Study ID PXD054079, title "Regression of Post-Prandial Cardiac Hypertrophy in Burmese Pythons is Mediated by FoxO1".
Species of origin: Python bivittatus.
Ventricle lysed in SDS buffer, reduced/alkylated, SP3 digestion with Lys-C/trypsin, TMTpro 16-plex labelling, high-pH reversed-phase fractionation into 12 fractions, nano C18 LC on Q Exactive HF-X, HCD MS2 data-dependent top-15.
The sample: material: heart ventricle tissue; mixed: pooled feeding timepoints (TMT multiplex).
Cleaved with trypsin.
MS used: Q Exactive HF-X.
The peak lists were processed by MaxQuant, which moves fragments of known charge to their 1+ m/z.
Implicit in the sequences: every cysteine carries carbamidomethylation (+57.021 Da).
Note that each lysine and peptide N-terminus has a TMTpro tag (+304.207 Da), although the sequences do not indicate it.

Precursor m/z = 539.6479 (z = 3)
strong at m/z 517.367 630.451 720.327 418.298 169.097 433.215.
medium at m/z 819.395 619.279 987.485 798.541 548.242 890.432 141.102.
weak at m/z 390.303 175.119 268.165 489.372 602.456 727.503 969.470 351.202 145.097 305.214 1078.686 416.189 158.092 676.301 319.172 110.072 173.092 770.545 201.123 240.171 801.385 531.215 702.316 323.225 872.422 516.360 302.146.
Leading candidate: LVIPAVTADNSGR (prob. 99%)
Mods: only the fixed ones; Calculated monoisotopic mass: 1615.9218 Da; Error: +0.0 ppm; Explained intensity: 96%; Cleavages seen: 11 of 12; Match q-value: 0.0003; Protein match: Titin (TTN, A0A9F5I8Y1); Measured neutral mass: 1615.922 Da; Order not shown by the fragments: S11-G12
Peak annotations: int. PA-CO 141.102 | int. TA-CO 145.097 | y1-NH3 158.092 | int. PA 169.097 | int. TA 173.092 | y1 175.119 | int. VT 201.123 | int. PAV 268.165 | y3-NH3 302.146 | intact tag 305.214 | y3 319.172 | a1 390.303 | y4-NH3 416.189 | b1 418.298 | y4 433.215 | a2 489.372 | b2 517.367 | y5-NH3 531.215 | y5 548.242 | a3 602.456 | y6 619.279 | b3 630.451 | y7-H2O 702.316 | y7 720.327 | b4 727.503 | a5 770.545 | b5 798.541 | y8-H2O 801.385 | y8 819.395 | y9-H2O 872.422 | y9 890.432 | y10-H2O 969.470 | y10 987.485